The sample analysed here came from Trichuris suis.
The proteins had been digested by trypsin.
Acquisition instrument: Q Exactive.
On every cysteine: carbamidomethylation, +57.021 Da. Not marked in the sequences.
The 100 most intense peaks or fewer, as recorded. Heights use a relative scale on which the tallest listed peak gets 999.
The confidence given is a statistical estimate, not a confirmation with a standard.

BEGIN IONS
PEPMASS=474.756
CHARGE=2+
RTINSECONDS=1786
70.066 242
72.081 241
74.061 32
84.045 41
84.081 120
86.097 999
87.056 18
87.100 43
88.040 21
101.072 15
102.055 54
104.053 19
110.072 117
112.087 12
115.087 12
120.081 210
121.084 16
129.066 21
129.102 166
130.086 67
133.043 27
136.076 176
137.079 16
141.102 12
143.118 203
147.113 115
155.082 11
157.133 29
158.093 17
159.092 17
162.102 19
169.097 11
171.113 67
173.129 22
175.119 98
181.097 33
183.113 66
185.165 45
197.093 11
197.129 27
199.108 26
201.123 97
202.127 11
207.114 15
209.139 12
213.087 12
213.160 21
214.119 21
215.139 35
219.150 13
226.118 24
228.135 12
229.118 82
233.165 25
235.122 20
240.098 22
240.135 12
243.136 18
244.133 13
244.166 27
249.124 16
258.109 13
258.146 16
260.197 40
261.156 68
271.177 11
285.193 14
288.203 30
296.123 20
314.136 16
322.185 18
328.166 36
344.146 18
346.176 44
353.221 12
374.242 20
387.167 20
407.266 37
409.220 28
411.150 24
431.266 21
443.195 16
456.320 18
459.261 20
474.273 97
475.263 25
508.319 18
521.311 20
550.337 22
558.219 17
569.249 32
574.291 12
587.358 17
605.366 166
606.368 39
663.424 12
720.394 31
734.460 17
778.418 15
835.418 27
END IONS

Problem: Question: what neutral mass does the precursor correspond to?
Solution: It is 947.497 Da, since (m/z − 1.00728) × 2 gives that value.

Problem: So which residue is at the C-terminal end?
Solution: Lysine, K.

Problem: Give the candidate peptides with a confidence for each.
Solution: LDDPTFLK 99%

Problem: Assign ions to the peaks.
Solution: 70.066 (imm(P)) | 74.061 (imm(T)) | 84.081 (imm(K-NH3)) | 86.097 (imm(L/I)) | 87.100 (imm(L/I) isotope) | 88.040 (imm(D)) | 120.081 (imm(F)) | 121.084 (imm(F) isotope) | 129.102 (y1-H2O) | 130.086 (y1-NH3) | 147.113 (y1) | 171.113 (internal-PT-CO) | 181.097 (internal-PT-H2O) | 199.108 (internal-PT) | 201.123 (a2) | 202.127 (a2 isotope) | 213.087 (internal-DP) | 229.118 (b2) | 249.124 (internal-TF) | 260.197 (y2) | 296.123 (internal-DPT-H2O) | 314.136 (internal-DPT) | 328.166 (internal-PTF-H2O) | 344.146 (b3) | 346.176 (internal-PTF) | 407.266 (y3) | 459.261 (internal-PTFL) | 587.358 (y5-H2O) | 605.366 (y5) | 606.368 (y5 isotope) | 720.394 (y6) | 835.418 (y7)

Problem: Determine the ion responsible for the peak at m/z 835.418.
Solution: Ion y7 is the peak at m/z 835.418: the last 7 residues (DDPTFLK), charge 1+.

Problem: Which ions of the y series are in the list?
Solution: y1, y2, y3, y5, y6 and y7.